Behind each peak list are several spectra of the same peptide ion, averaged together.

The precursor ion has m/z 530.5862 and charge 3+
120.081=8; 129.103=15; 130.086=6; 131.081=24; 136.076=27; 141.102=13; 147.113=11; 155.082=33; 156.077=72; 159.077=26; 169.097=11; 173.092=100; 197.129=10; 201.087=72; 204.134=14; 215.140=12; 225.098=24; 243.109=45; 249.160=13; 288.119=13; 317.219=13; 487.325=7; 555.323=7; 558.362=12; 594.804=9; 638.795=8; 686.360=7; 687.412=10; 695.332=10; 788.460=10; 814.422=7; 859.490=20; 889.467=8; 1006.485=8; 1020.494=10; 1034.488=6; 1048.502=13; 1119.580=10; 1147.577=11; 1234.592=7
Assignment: AELDEYREELVSH (prob. 90%)
Mods: none
Calculated monoisotopic mass: 1588.7369 Da
Intensity explained: 48%
Bond coverage: 4 of 12
Protein match: Z-ring associated protein G (zapG, P0ADW3)
Residues: 43-55
Protein's organism: Escherichia coli
Order not shown by the fragments: A1-E2, D4-V11
Peak annotations:
120.081=8 [?]; 129.103=15 [?]; 130.086=6 [?]; 131.081=24 [?]; 136.076=27 [imm Y]; 141.102=13 [?]; 147.113=11 [?]; 155.082=33 [?]; 156.077=72 [y1]; 159.077=26 [?]; 169.097=11 [?]; 173.092=100 [a2]; 197.129=10 [?]; 201.087=72 [b2]; 204.134=14 [?]; 215.140=12 [?]; 225.098=24 [y2-H2O]; 243.109=45 [y2]; 249.160=13 [?]; 288.119=13 [?]; 317.219=13 [?]; 487.325=7 [?]; 555.323=7 [?]; 558.362=12 [?]; 594.804=9 [?]; 638.795=8 [y10^2]; 686.360=7 [?]; 687.412=10 [?]; 695.332=10 [y11^2]; 788.460=10 [?]; 814.422=7 [?]; 859.490=20 [?]; 889.467=8 [?]; 1006.485=8 [?]; 1020.494=10 [?]; 1034.488=6 [?]; 1048.502=13 [?]; 1119.580=10 [?]; 1147.577=11 [?]; 1234.592=7 [?]

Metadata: This one is from Escherichia coli. Fragmentation by HCD.